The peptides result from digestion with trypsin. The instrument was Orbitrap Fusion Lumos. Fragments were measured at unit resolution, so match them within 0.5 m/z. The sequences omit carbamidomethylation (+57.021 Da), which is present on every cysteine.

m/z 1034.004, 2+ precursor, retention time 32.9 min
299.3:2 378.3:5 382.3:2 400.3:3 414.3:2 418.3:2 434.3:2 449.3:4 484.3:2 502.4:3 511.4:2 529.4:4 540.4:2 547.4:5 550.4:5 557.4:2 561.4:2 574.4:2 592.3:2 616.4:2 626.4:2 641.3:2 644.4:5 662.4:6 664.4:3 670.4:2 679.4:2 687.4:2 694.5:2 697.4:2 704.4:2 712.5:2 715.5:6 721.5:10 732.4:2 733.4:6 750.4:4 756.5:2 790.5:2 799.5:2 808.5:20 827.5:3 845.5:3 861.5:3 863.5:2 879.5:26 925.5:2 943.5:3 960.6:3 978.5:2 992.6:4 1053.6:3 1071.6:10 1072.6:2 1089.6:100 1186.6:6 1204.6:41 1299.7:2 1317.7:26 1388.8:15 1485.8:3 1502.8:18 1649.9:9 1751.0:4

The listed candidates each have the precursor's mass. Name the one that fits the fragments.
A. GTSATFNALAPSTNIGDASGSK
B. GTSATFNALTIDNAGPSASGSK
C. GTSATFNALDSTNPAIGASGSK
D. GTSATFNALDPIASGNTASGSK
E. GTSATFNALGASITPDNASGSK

Answer: D

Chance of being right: 0.99
Annotated peaks:
b4-18: 299.3
y4: 378.3
b5-18: 400.3
b5: 418.3
y5: 449.3
b6-18: 547.4
y6: 550.4
b7-17: 662.4
y7: 664.4
b7: 679.4
y8-17: 704.4
y8: 721.5
b8-18: 732.4
b8-17: 733.4
b8: 750.4
y9-18: 790.5
y9: 808.5
b9-18: 845.5
y10-18: 861.5
b9: 863.5
y10: 879.5
b10-18: 960.6
b10: 978.5
y11: 992.6
y12-18: 1071.6
y12: 1089.6
y13-18: 1186.6
y13: 1204.6
y14-18: 1299.7
y14: 1317.7
y15: 1388.8
y16-17: 1485.8
y16: 1502.8
y17: 1649.9
y18: 1751.0